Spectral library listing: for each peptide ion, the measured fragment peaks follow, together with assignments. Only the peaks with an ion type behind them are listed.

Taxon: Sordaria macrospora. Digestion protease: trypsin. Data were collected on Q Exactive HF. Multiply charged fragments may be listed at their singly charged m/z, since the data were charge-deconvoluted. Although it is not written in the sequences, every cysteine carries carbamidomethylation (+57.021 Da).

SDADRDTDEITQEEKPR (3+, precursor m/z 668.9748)
ion 175.072: 29 [a2]
ion 175.119: 62 [y1]
ion 203.067: 66 [b2]
ion 215.140: 29 [int IT]
ion 230.114: 68 [int TQ]
ion 272.172: 187 [y2]
ion 359.157: 24 [int TQE]
ion 384.704: 55 [y6-H2O 2+]
ion 400.268: 151 [y3]
ion 511.295: 21 [y4-H2O]
ion 529.311: 240 [y4]
ion 601.257: 23 [b11-H2O 2+]
ion 640.343: 79 [y5-H2O]
ion 658.353: 381 [y5]
ion 761.306: 29 [b7]
ion 768.402: 43 [y6-H2O]
ion 769.388: 225 [y6-NH3]
ion 786.412: 385 [y6]
ion 869.449: 48 [y7-H2O]
ion 870.436: 62 [y7-NH3]
ion 876.333: 348 [b8]
ion 887.460: 757 [y7]
ion 977.378: 89 [a9]
ion 987.370: 52 [b9-H2O]
ion 1000.545: 69 [y8]
ion 1005.377: 999 [b9]
ion 1118.461: 260 [b10]
ion 1219.510: 156 [b11]
ion 1802.844: 132 [y15]
How sure: almost certain, 99%

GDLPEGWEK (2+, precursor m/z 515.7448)
ion 84.045: 87 [imm E-H2O]
ion 84.082: 96 [imm K-NH3]
ion 86.097: 999 [imm L/I]
ion 88.040: 31 [imm D]
ion 102.056: 42 [imm E]
ion 129.103: 158 [y1-H2O]
ion 130.087: 87 [y1-NH3]
ion 147.113: 166 [y1]
ion 159.093: 34 [imm W]
ion 173.056: 64 [b2]
ion 199.108: 47 [int PE-CO]
ion 201.124: 83 [int DL-CO]
ion 227.104: 62 [int PE]
ion 229.118: 27 [int DL]
ion 258.147: 63 [a3]
ion 276.156: 48 [y2]
ion 284.125: 67 [int PEG]
ion 286.140: 33 [b3]
ion 462.237: 30 [y3]
ion 470.203: 41 [int PEGW]
ion 519.258: 147 [y4]
ion 599.247: 50 [int PEGWE]
ion 630.292: 28 [y5-H2O]
ion 648.299: 105 [y5]
ion 745.354: 845 [y6]
ion 858.444: 27 [y7]
How sure: almost certain, 99%

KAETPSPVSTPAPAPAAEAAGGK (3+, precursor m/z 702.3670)
ion 169.097: 164 [int PA]
ion 185.092: 17 [int PS]
ion 199.108: 15 [int TP]
ion 240.135: 30 [int APA]
ion 261.155: 32 [y3]
ion 266.150: 71 [int PAP]
ion 284.161: 16 [int SPV]
ion 329.184: 16 [b3]
ion 332.193: 34 [y4]
ion 337.187: 47 [int PAPA]
ion 369.176: 31 [int PAAE]
ion 381.214: 34 [int PSPV]
ion 403.230: 59 [y5]
ion 408.225: 16 [int PAPAA]
ion 412.220: 29 [b4-H2O]
ion 421.722: 14 [y10 2+]
ion 430.229: 50 [b4]
ion 511.253: 43 [int PAAEAA]
ion 532.273: 55 [y6]
ion 537.265: 23 [int PAPAAE]
ion 596.305: 109 [b6-H2O]
ion 603.311: 114 [y7]
ion 614.316: 152 [b6]
ion 674.349: 86 [y8]
ion 683.372: 21 [a7]
ion 693.359: 39 [b7-H2O]
ion 711.368: 63 [b7]
ion 771.400: 999 [y9]
ion 792.422: 15 [b8-H2O]
ion 810.437: 140 [b8]
ion 842.438: 72 [y10]
ion 879.459: 82 [b9-H2O]
ion 897.469: 56 [b9]
ion 921.481: 14 [y11-H2O]
ion 939.491: 669 [y11]
ion 980.507: 154 [b10-H2O]
ion 998.517: 164 [b10]
ion 1010.527: 53 [y12]
ion 1077.562: 17 [b11-H2O]
ion 1107.582: 222 [y13]
ion 1148.590: 22 [b12-H2O]
ion 1166.604: 98 [b12]
ion 1334.700: 15 [b14]
How sure: almost certain, 99%